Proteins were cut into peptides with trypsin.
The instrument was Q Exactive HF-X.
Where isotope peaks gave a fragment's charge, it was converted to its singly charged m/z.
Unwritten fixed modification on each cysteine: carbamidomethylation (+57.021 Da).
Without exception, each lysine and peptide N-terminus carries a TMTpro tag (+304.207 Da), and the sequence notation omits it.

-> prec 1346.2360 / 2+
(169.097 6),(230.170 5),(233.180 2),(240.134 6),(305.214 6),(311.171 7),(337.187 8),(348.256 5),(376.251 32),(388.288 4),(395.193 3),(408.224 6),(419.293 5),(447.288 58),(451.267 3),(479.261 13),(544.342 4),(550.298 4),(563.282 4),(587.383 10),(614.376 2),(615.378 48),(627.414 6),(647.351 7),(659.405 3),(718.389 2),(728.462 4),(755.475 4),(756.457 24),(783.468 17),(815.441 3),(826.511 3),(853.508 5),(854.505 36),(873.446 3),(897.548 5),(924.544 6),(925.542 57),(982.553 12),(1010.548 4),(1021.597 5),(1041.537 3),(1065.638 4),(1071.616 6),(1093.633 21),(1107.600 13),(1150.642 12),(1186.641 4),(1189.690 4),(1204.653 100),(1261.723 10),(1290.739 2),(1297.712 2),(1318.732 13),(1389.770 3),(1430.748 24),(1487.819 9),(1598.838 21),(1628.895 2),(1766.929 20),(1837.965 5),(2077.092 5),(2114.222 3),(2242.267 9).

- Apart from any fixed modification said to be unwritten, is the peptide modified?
  No modification to report.

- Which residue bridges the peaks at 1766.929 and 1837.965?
  Gap 71.036: alanine (A), residue mass 71.037.

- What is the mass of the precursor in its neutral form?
  Using (m/z − 1.00728) × 2, the mass is 2690.457 Da.

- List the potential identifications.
  1) AAPAPAAAPAPAPEPPKEPAFD (confidence 0.99)

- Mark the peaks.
  y8 1204.653, b2 447.288, b8 925.542, b4 615.378, b7 854.505, b1 376.251, y10 1430.748, int(EPPK) 756.457, b10 1093.633, y12 1598.838, y14 1766.929, b6 783.468, int(PAPAAA) 479.261, y7 1107.600, int(PEPPKE) 982.553, a4 587.383, b12 1261.723, b14 1487.819, int(APAP) 337.187, int(APAA) 311.171, int(PAPAA) 408.224, intact tag 305.214, int(PPK) 627.414, int(PPKEPA) 924.544, int(APA) 240.134, int(AP) 169.097, a8 897.548, a1 348.256, int(PEPPK) 853.508, a2 419.293, y18 2077.092, y15 1837.965, y8-H2O 1186.641, y6 1010.548, b3 544.342, a10 1065.638, int(PAPAPE) 563.282, a6 755.475, a7 826.511, int(PAPE) 395.193, int(PKE) 659.405, b17 2114.222

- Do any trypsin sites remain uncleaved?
  1, after K17.

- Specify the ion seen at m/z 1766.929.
  m/z 1766.929 is identified as y14, representing the last 14 residues (PAPAPEPPKEPAFD), charge 1+.